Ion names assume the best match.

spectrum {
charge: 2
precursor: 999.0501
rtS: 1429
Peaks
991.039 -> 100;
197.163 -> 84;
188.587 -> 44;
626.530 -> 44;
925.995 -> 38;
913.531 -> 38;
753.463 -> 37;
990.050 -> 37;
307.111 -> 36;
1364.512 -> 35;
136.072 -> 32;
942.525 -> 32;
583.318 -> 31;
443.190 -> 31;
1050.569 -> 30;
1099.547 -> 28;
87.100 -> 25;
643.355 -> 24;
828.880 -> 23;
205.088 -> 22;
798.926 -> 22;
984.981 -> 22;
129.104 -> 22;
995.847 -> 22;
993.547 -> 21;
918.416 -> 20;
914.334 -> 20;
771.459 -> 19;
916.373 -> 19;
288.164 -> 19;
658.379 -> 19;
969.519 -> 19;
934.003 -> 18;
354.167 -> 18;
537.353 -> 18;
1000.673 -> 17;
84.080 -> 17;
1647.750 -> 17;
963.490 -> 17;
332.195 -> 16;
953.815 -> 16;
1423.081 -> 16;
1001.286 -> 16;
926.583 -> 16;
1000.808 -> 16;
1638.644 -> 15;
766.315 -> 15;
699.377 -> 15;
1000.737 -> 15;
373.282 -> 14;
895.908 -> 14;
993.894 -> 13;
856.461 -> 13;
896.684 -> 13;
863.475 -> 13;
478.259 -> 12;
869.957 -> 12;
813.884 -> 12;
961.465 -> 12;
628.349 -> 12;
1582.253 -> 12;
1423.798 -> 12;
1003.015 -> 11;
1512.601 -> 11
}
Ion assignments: none made
Plausible peptides: none found
Neutral mass: 1996.086 Da

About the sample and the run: Enzymatic digestion was performed using trypsin. Ions fragmented via CID.